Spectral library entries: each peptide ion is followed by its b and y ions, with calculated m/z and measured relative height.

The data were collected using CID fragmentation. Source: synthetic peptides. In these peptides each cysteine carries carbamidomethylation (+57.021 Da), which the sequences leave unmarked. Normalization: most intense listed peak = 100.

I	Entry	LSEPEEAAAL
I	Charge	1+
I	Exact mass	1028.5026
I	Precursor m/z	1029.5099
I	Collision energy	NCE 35
idx,peak_mz,Rel. Int. [%],Ion
1,330.166,2,b3+
2,427.219,16,b4+
3,474.256,1,y5+
4,556.261,2,b5+
5,603.298,1,y6+
6,685.304,11,b6+
7,700.351,50,y7+
8,756.341,22,b7+
9,827.378,54,b8+
10,829.394,6,y8+
11,898.415,100,b9+
12,916.426,4,y9+
$$$$

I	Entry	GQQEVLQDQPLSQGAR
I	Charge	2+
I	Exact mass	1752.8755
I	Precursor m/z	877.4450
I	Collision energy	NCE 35
idx,peak_mz,Rel. Int. [%],Ion
1,246.156,1,y2+
2,303.178,9,y3+
3,314.146,1,b3+
4,431.236,7,y4+
5,443.188,3,b4+
6,486.249,1,y9++
7,518.268,20,y5+
8,542.257,12,b5+
9,550.278,1,y10++
10,631.352,4,y6+
11,655.341,16,b6+
12,656.354,4,y12++
13,728.405,100,y7+
14,783.400,14,b7+
15,784.905,11,y14++
16,856.464,33,y8+
17,898.427,11,b8+
18,971.490,38,y9+
19,1026.485,40,b9+
20,1099.549,40,y10+
21,1123.538,1,b10+
22,1212.633,41,y11+
23,1236.622,11,b11+
24,1311.702,10,y12+
25,1323.654,6,b12+
26,1440.744,4,y13+
27,1451.713,12,b13+
28,1508.734,1,b14+
29,1568.803,1,y14+
30,1579.771,5,b15+
$$$$

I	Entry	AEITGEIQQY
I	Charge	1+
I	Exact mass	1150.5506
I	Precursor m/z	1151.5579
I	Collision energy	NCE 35
idx,peak_mz,Rel. Int. [%],Ion
1,415.219,2,b4+
2,438.198,7,y3+
3,472.240,2,b5+
4,551.282,10,y4+
5,601.283,26,b6+
6,680.325,2,y5+
7,714.367,47,b7+
8,737.346,8,y6+
9,838.394,21,y7+
10,842.425,47,b8+
11,951.478,17,y8+
12,970.484,100,b9+
13,1080.521,1,y9+
$$$$

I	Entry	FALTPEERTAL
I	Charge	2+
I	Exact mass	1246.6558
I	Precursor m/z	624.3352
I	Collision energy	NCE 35
idx,peak_mz,Rel. Int. [%],Ion
1,203.139,1,y2+
2,219.113,7,b2+
3,295.169,1,y5++
4,304.187,1,y3+
5,332.197,7,b3+
6,359.690,1,y6++
7,408.217,14,y7++
8,433.245,27,b4+
9,458.740,7,y8++
10,460.288,2,y4+
11,472.745,1,b8++
12,515.282,10,y9++
13,523.269,2,b9++
14,530.297,1,b5+
15,558.788,25,b10++
16,589.330,3,y5+
17,659.340,1,b6+
18,718.373,2,y6+
19,788.383,1,b7+
20,815.426,100,y7+
21,916.473,23,y8+
22,944.484,1,b8+
23,1029.557,7,y9+
24,1045.531,2,b9+
25,1100.595,1,y10+
26,1116.568,1,b10+
$$$$

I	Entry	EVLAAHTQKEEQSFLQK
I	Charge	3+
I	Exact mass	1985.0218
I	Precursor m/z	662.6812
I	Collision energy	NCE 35
idx,peak_mz,Rel. Int. [%],Ion
1,229.118,6,b2+
2,268.166,1,y4++
3,275.171,3,y2+
4,311.171,1,b6++
5,342.202,2,b3+
6,361.695,1,b7++
7,375.711,1,y6++
8,388.255,4,y3+
9,413.239,3,b4+
10,425.725,1,b8++
11,440.232,1,y7++
12,484.277,2,b5+
13,504.753,1,y8++
14,535.324,8,y4+
15,554.293,5,b10++
16,568.801,10,y9++
17,618.815,8,b11++
18,621.336,5,b6+
19,622.356,15,y5+
20,632.830,7,y10++
21,683.354,30,y11++
22,722.383,3,b7+
23,726.360,2,b13++
24,750.414,15,y6+
25,751.884,34,y12++
26,787.402,52,y13++
27,799.894,2,b14++
28,822.921,55,y14++
29,850.442,3,b8+
30,856.436,6,b15++
31,879.457,100,y7+
32,879.463,100,y15++
33,920.465,14,b16++
34,928.997,1,y16++
35,978.537,2,b9+
36,1008.500,10,y8+
37,1107.579,1,b10+
38,1136.595,1,y9+
39,1236.622,1,b11+
40,1365.701,1,y11+
41,1502.760,1,y12+
$$$$

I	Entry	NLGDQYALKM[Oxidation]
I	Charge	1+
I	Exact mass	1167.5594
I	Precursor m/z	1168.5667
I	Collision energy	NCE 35
idx,peak_mz,Rel. Int. [%],Ion
1,400.183,2,b4+
2,407.232,13,y3+
3,478.269,18,y4+
4,528.241,6,b5+
5,641.333,21,y5+
6,691.305,18,b6+
7,762.342,46,b7+
8,769.391,41,y6+
9,875.426,100,b8+
10,884.418,6,y7+
11,941.440,38,y8+
12,1003.521,98,b9+
13,1054.524,18,y9+
$$$$

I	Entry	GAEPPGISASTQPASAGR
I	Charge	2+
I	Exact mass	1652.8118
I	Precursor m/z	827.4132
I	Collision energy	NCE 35
idx,peak_mz,Rel. Int. [%],Ion
1,232.140,1,y2+
2,258.108,1,b3+
3,303.178,1,y3+
4,355.161,1,b4+
5,390.210,1,y4+
6,452.214,1,b5+
7,461.247,1,y5+
8,473.241,1,y10++
9,509.235,1,b6+
10,558.299,13,y6+
11,573.299,1,y12++
12,622.320,11,b7+
13,650.336,1,y14++
14,686.358,3,y7+
15,698.863,100,y15++
16,709.352,2,b8+
17,763.384,4,y16++
18,780.389,3,b9+
19,787.406,1,y8+
20,798.902,1,y17++
21,867.421,1,b10+
22,874.438,3,y9+
23,945.475,3,y10+
24,968.468,1,b11+
25,1032.507,15,y11+
26,1096.527,8,b12+
27,1145.591,1,y12+
28,1193.580,1,b13+
29,1202.612,1,y13+
30,1264.617,1,b14+
31,1299.665,3,y14+
32,1351.649,1,b15+
33,1396.718,1,y15+
34,1422.686,1,b16+
35,1479.707,1,b17+
36,1525.760,1,y16+
$$$$

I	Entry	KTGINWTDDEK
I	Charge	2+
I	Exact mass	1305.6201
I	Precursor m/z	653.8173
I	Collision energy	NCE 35
idx,peak_mz,Rel. Int. [%],Ion
1,230.150,4,b2+
2,276.155,36,y2+
3,287.171,1,b3+
4,304.132,1,y5++
5,350.692,1,b6++
6,391.182,21,y3+
7,397.172,1,y6++
8,400.255,4,b4+
9,401.216,1,b7++
10,454.193,2,y7++
11,506.209,5,y4+
12,514.298,3,b5+
13,516.243,1,b9++
14,539.246,2,y9++
15,580.765,1,b10++
16,589.770,5,y10++
17,607.257,14,y5+
18,700.378,5,b6+
19,793.336,14,y6+
20,801.425,3,b7+
21,907.379,25,y7+
22,916.452,32,b8+
23,1020.463,2,y8+
24,1031.479,100,b9+
25,1077.485,25,y9+
26,1160.522,26,b10+
27,1178.532,49,y10+
$$$$

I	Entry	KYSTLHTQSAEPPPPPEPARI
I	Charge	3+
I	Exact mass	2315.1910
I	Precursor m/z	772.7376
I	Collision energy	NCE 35
idx,peak_mz,Rel. Int. [%],Ion
1,288.203,1,y2+
2,292.166,1,b2+
3,293.171,1,y5++
4,297.168,2,b5++
5,359.240,1,y3+
6,379.198,1,b3+
7,390.224,8,y7++
8,416.222,1,b7++
9,438.751,29,y8++
10,456.293,7,y4+
11,480.245,2,b4+
12,480.251,2,b8++
13,487.277,22,y9++
14,535.803,100,y10++
15,559.285,3,b10++
16,585.336,2,y5+
17,593.329,2,b5+
18,600.325,7,y11++
19,623.807,15,b11++
20,672.333,18,b12++
21,679.359,4,y13++
22,682.388,9,y6+
23,720.859,15,b13++
24,730.388,5,b6+
25,743.388,2,y14++
26,779.441,4,y7+
27,817.912,2,b15++
28,831.436,1,b7+
29,862.442,3,y16++
30,876.494,15,y8+
31,918.984,1,y17++
32,930.960,1,b17++
33,959.495,1,b8+
34,969.508,2,y18++
35,973.547,12,y9+
36,1046.526,1,b9+
37,1070.599,14,y10+
38,1094.555,8,y20++
39,1117.564,4,b10+
40,1199.642,1,y11+
41,1246.606,45,b11+
42,1270.679,1,y12+
43,1343.659,1,b12+
44,1357.711,1,y13+
45,1440.712,1,b13+
$$$$

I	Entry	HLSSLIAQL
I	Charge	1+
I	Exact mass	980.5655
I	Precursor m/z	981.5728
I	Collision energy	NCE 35
idx,peak_mz,Rel. Int. [%],Ion
1,331.198,1,y3+
2,338.182,3,b3+
3,425.214,4,b4+
4,444.282,2,y4+
5,538.298,20,b5+
6,557.366,2,y5+
7,644.398,1,y6+
8,651.382,68,b6+
9,722.420,66,b7+
10,731.430,6,y7+
11,844.514,2,y8+
12,850.478,100,b8+
$$$$

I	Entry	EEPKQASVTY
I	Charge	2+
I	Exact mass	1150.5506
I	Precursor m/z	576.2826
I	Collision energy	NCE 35
idx,peak_mz,Rel. Int. [%],Ion
1,182.081,23,y1+
2,259.092,15,b2+
3,283.129,100,y2+
4,356.145,1,b3+
5,382.197,9,y3+
6,398.714,1,y7++
7,435.222,1,b8++
8,447.240,71,y8++
9,469.229,17,y4+
10,484.240,1,b4+
11,485.746,38,b9++
12,540.266,5,y5+
13,612.299,6,b5+
14,668.325,4,y6+
15,683.336,6,b6+
16,770.368,5,b7+
17,796.420,1,y7+
18,869.436,34,b8+
19,893.473,46,y8+
20,970.484,9,b9+
21,1022.515,1,y9+
$$$$

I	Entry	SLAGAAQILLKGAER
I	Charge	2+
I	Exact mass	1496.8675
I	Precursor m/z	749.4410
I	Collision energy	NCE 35
idx,peak_mz,Rel. Int. [%],Ion
1,272.160,3,b3+
2,304.162,2,y2+
3,329.182,3,b4+
4,375.199,6,y3+
5,400.219,8,b5+
6,432.220,85,y4+
7,450.287,2,y8++
8,471.256,5,b6+
9,514.317,5,y9++
10,549.835,15,y10++
11,560.315,63,y5+
12,562.345,1,b12++
13,585.354,18,y11++
14,599.315,10,b7+
15,613.864,63,y12++
16,649.383,88,y13++
17,662.385,2,b14++
18,673.399,67,y6+
19,705.925,6,y14++
20,712.399,20,b8+
21,786.483,100,y7+
22,825.483,15,b9+
23,899.567,61,y8+
24,938.567,16,b10+
25,1027.626,70,y9+
26,1066.662,6,b11+
27,1098.663,66,y10+
28,1123.683,7,b12+
29,1169.700,13,y11+
30,1194.720,5,b13+
31,1226.722,17,y12+
32,1297.759,14,y13+
33,1323.763,12,b14+
$$$$

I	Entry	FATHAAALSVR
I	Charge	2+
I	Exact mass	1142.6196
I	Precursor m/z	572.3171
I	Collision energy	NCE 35
idx,peak_mz,Rel. Int. [%],Ion
1,175.119,3,y1+
2,219.113,5,b2+
3,273.174,1,y5++
4,274.187,3,y2+
5,300.150,1,b6++
6,320.160,3,b3+
7,344.211,1,y7++
8,361.219,17,y3+
9,392.211,1,b8++
10,412.741,76,y8++
11,435.727,1,b9++
12,457.219,18,b4+
13,463.264,83,y9++
14,474.303,19,y4+
15,485.261,2,b10++
16,498.783,16,y10++
17,528.257,40,b5+
18,545.341,32,y5+
19,599.294,16,b6+
20,616.378,85,y6+
21,670.331,11,b7+
22,687.415,100,y7+
23,783.415,13,b8+
24,824.474,23,y8+
25,870.447,3,b9+
26,925.521,12,y9+
27,969.515,2,b10+
28,996.559,2,y10+
$$$$